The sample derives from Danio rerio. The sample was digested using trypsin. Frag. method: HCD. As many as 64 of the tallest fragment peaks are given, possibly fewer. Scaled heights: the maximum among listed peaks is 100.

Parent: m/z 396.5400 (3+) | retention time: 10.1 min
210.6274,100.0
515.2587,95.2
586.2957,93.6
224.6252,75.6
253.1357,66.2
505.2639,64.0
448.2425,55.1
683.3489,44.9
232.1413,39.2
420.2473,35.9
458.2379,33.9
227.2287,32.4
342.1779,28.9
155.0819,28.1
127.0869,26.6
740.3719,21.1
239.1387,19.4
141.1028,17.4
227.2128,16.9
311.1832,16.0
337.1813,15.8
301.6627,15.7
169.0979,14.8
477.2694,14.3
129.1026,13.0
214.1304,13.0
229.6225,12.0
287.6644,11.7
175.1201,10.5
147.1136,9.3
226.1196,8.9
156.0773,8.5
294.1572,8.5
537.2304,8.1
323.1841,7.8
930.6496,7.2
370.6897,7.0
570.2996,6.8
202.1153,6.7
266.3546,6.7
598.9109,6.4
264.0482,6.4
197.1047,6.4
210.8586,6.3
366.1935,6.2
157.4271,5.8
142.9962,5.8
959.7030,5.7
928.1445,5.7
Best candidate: RGPHGPAGPEGR
Probability: 99%
Modifications: none; Precursor mass error: +2.2 ppm; Matched intensity: 74%; Cleavages seen: 9 of 11; Taxon: Danio rerio; Precursor neutral mass: 1186.598 Da; Order not fixed by the main ion series: R1-G2, P9-E10
Fragment ions:
internal GP-CO	127.0869
internal PA-CO	141.1028
internal GP	155.0819
internal PA	169.0979
y1+	175.1201
b2-NH3+	197.1047
b2+	214.1304
b4++	224.6252
internal GPA	226.1196
y4++	229.6225
y2+	232.1413
b5++	253.1357
b3-NH3+	294.1572
b6++	301.6627
b3+	311.1832
b7++	337.1813
y7++	342.1779
y8++	370.6897
a4+	420.2473
b4+	448.2425
y4+	458.2379
a5+	477.2694
b5+	505.2639
y5+	515.2587
y6+	586.2957
y7+	683.3489
y8+	740.3719